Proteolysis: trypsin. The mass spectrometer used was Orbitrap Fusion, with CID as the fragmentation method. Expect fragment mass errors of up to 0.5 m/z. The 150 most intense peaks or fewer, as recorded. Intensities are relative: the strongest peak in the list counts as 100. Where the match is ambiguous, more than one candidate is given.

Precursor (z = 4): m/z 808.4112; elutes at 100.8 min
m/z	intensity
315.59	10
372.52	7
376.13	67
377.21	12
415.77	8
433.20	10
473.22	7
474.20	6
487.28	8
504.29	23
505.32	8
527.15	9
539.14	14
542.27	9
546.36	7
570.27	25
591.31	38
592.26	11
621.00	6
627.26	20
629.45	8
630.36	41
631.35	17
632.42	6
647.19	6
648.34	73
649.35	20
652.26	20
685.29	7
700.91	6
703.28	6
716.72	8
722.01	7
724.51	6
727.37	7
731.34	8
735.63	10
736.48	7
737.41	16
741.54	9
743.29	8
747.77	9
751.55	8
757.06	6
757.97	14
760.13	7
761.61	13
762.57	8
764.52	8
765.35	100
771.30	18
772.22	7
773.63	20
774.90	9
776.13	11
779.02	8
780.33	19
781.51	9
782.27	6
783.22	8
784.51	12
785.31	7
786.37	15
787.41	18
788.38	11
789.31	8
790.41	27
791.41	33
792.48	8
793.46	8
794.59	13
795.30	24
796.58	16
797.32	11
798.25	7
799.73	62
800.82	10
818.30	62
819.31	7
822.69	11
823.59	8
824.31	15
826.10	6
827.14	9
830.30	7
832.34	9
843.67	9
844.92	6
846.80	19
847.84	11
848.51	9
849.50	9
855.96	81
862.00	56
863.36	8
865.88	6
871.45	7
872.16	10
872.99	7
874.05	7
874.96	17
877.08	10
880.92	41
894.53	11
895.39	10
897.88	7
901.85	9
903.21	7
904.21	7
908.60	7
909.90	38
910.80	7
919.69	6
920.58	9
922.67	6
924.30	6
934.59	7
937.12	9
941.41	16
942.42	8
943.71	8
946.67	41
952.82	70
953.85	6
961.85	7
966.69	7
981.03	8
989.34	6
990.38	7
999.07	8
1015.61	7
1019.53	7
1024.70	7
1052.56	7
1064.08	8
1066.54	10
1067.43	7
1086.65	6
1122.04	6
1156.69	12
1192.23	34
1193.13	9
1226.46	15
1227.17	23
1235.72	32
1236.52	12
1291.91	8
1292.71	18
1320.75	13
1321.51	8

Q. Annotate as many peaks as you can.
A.
376.13  y1
504.29  y2
591.31  y3
648.34  y4
761.61  y5
848.51  y6
765.35  y17 3+
546.36  b5
1052.56  b9
941.41  b14 2+
999.07  b15 2+
1156.69  b18 2+
1192.23  b19 2+
1235.72  b20 2+
862.00  b21 3+
1320.75  b22 2+
880.92  b22 3+
909.90  b23 3+
952.82  b24 3+
377.21  y1 iso1
505.32  y2 iso1
592.26  y3 iso1
649.35  y4 iso1
762.57  y5 iso1

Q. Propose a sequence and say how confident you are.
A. LPVHVYEVDEEVDK[TMT6plex]DEDAASLGSQK[TMT6plex]
Reliability: 90%
Other contenders: nothing close

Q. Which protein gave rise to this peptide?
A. Dedicator of cytokinesis protein 9 (DOCK9, Q9BZ29), residues 148 to 172.